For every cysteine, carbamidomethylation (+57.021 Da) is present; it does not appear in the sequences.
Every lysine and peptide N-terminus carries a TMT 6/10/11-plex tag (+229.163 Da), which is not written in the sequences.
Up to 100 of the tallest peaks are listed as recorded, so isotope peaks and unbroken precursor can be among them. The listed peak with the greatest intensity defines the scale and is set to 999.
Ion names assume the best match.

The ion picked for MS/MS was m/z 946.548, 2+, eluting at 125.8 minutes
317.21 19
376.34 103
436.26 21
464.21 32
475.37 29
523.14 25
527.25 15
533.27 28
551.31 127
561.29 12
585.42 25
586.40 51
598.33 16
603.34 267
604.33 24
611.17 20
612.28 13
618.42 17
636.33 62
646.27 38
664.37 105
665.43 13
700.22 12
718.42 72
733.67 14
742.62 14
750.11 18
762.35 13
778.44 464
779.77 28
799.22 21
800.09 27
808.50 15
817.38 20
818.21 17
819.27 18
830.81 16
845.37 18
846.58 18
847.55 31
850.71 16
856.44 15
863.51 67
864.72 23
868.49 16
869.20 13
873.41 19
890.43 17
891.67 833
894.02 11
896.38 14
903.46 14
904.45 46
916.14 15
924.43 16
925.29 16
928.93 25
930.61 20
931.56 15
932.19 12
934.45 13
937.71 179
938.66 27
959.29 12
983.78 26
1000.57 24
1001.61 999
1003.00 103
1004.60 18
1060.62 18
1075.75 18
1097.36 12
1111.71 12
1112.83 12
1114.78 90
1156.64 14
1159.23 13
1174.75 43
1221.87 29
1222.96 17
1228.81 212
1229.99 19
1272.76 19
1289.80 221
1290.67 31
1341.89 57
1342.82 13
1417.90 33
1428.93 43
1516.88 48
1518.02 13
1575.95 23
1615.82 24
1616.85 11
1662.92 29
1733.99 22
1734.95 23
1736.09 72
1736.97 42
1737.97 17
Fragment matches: 376.34 y1+; 436.26 a2+; 464.21 b2+; 475.37 y2+; 533.27 b3-H2O+; 551.31 b3+; 585.42 y3-H2O+; 586.40 y3-NH3+; 603.34 y3+; 604.33 y3+ iso1; 664.37 b4+; 665.43 b4+ iso1; 718.42 y4+; 778.44 b5+; 863.51 a6+; 891.67 b6+; 904.45 y6+; 937.71 precursor-H2O++; 1001.61 y7+; 1114.78 y8+; 1174.75 b9+; 1228.81 y9+; 1229.99 y9+ iso1; 1289.80 b10+; 1290.67 b10+ iso1; 1341.89 y10+; 1342.82 y10+ iso1; 1417.90 b11+; 1428.93 y11+; 1516.88 b12+; 1518.02 b12+ iso1; 1575.95 y12+
Top hit: SFSINIPSVDQVK
Confidence in the match: 99%
Runners-up: -
Modifications: only the fixed ones
Calculated mass: 1891.0821 Da
Backbone bonds with an ion: 11 of 12
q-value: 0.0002
Protein: Flavin reductase family protein (PAPYR_2891, A0ABQ8UPC1)
Location: 68-80
Organism: Paratrimastix pyriformis
Residues the ladder does not order: S8-V9

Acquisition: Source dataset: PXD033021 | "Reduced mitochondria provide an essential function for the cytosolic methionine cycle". Species: Paratrimastix pyriformis. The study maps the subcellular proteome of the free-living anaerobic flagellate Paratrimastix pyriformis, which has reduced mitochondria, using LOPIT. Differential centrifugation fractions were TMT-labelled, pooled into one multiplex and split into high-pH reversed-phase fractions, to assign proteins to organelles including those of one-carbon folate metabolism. Conditions of this sample: material: cells; tmt channels: differential centrifugation subcellular fractions (LOPIT). Digestion protease: trypsin. Setup: Orbitrap Fusion, CID. Fragments were measured at unit resolution, so match them within 0.5 m/z.